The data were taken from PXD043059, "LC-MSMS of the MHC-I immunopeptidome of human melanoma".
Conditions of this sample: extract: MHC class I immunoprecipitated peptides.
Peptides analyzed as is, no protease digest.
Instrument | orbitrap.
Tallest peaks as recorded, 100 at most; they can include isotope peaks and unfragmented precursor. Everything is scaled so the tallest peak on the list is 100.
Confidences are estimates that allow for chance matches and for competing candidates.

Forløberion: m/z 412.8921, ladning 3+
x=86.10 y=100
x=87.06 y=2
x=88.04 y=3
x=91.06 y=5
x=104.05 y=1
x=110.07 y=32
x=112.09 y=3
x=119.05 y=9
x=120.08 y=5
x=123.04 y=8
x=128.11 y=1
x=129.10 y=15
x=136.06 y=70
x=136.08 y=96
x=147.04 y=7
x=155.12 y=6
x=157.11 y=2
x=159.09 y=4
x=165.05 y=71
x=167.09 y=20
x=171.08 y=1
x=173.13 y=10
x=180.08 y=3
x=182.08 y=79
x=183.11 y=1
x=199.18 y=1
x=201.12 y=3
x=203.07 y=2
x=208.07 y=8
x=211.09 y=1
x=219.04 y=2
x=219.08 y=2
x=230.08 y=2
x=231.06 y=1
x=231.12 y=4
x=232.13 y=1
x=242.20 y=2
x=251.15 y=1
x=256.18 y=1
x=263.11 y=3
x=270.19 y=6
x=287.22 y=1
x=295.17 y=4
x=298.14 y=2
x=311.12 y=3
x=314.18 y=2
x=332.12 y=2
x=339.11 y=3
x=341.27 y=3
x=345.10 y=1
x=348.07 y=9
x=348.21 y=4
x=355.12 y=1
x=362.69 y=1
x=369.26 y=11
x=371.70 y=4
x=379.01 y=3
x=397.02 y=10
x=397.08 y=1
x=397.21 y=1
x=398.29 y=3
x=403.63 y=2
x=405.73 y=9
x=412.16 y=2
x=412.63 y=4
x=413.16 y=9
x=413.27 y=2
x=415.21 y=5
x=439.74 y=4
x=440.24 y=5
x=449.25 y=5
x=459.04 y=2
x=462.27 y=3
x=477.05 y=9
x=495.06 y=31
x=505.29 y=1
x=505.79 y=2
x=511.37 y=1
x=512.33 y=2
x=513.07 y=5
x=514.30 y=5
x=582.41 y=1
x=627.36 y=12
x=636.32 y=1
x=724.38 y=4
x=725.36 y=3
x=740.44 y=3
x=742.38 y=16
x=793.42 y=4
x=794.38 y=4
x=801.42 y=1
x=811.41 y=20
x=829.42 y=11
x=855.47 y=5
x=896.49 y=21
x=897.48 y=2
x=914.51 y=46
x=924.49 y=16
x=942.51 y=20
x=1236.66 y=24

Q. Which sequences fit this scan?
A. {"RLKNDDSLLY": "near certain, 99%"}

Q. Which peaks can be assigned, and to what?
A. [(86.10, "imm L/I"), (136.08, "imm Y"), (182.08, "y1"), (914.51, "a8"), (1236.66, "parent"), (942.51, "b8"), (811.41, "b7-H2O"), (742.38, "b6"), (924.49, "b8-H2O"), (627.36, "b5"), (829.42, "b7"), (173.13, "internal SL-CO"), (270.19, "b2"), (415.21, "b7^2"), (295.17, "y2"), (371.70, "b6^2"), (724.38, "b6-H2O"), (88.04, "imm D"), (112.09, "imm R-NH3"), (398.29, "b3"), (201.12, "internal SL"), (725.36, "b6-NH3"), (512.33, "b4"), (230.08, "internal ND"), (87.06, "imm N"), (242.20, "a2"), (203.07, "internal DS"), (314.18, "b5^2"), (801.42, "a7"), (183.11, "internal SL-H2O"), (362.69, "b6-H2O^2"), (231.06, "internal DD"), (345.10, "internal NDD")]

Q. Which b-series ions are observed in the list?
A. b2, b3, b4, b5, b6, b7 and b8.

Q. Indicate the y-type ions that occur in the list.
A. y1 and y2.